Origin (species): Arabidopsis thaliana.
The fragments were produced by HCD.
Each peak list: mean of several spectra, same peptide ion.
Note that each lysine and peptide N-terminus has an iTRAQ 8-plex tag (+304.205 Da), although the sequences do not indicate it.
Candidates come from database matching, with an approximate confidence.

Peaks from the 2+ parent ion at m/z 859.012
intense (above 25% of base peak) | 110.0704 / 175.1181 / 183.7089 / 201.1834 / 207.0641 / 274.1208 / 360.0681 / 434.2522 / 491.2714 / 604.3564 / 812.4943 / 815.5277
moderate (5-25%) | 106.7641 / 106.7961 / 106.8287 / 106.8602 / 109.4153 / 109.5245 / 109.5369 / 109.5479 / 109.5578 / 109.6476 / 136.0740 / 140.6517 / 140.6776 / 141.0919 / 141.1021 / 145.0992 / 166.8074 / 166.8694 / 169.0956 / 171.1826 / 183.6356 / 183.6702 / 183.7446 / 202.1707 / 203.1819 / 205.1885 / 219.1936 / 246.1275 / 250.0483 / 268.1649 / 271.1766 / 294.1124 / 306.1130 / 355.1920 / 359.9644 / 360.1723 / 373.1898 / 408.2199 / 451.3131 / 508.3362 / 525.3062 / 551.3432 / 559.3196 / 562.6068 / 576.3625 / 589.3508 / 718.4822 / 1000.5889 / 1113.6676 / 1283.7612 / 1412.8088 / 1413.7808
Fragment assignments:
m/z 175.1181: y1
m/z 812.4943: y8
m/z 1113.6676: y11
m/z 1283.7612: y13
m/z 434.2522: b1
m/z 491.2714: b2
m/z 604.3564: b3
m/z 271.1766: y2-NH3
m/z 576.3625: a3
m/z 268.1649: internal PAV
m/z 355.1920: internal PAVS
m/z 525.3062: internal PAVSAV
Possible peptides: {"EGILSTPAVSAVIR": "strong"}
Mods: only the fixed ones; Elemental formula: C69[13C]7H133N20[15N]O23; Calculated mass: 1716.0088 Da; Matched intensity: 23%; Backbone bonds with an ion: 5 of 13; From protein: Phosphoglucomutase, chloroplastic (PGMP, Q9SCY0); Protein positions: 155-168; Residues the ladder does not order: L4-T6, P7-I13